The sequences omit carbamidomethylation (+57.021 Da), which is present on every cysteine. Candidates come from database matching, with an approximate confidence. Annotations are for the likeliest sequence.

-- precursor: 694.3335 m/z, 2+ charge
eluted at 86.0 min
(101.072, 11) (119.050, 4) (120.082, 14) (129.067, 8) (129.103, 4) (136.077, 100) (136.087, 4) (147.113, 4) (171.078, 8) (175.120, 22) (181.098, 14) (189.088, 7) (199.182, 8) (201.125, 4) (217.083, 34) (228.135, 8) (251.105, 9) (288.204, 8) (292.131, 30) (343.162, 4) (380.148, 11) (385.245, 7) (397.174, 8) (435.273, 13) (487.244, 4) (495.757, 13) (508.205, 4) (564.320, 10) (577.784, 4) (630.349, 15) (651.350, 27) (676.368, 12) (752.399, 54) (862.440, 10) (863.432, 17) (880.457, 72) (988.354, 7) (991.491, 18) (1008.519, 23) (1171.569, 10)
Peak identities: y1 (175.120) | y2 (288.204) | y3 (435.273) | y4 (564.320) | y5 (651.350) | y6 (752.399) | y7 (880.457) | y8 (1008.519) | y9 (1171.569) | b2 (217.083) | b3 (380.148) | b4 (508.205) | y7-H2O (862.440) | y7-NH3 (863.432) | y8-NH3 (991.491) | y8-H2O(2+) (495.757) | y9-NH3(2+) (577.784) | a2 (189.088) | internal YQ (292.131) | imm. Q (101.072) | imm. F (120.082) | imm. Y (136.077)
Peptide call: TDYQQTSEFIR [almost certain]
Monoisotopic mass: 1386.6416 Da | Mass error: +7.8 ppm | From protein: Cleavage and polyadenylation specificity factor subunit 3 (CPSF3, Q9UKF6) | Protein's organism: Homo sapiens | Neutral mass: 1386.652 Da

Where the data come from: The biological source of the sample is Homo sapiens. Experimental condition: method: Q Exactive, LC-MS/MS. Fragmentation mode: HCD.